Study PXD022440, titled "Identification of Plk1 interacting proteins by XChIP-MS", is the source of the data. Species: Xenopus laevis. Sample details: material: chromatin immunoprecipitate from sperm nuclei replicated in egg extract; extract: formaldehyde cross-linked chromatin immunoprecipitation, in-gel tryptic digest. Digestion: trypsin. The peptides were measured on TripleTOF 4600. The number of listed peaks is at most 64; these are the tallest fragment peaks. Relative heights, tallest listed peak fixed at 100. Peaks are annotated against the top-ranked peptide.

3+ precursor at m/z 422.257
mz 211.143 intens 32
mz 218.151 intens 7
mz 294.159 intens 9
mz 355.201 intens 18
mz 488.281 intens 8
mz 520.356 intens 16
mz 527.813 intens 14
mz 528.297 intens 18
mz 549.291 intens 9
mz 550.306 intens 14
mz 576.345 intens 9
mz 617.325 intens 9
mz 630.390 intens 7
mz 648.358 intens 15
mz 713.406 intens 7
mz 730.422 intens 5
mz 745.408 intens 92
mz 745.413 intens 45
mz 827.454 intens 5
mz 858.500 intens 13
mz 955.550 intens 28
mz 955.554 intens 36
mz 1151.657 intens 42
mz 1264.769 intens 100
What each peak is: y2+ (218.15), y5+ (549.29), y6+ (648.36), y7+ (745.41), y8+ (858.50), y9+ (955.55), y10++ (527.81), y11+ (1151.66), y11++ (576.35), b2+ (211.14), b5+ (520.36), int VGH (294.16)
Proposed sequence: LPVPIPVGHHAK, very strong, 99%
PTMs: none; Matched intensity: 51%; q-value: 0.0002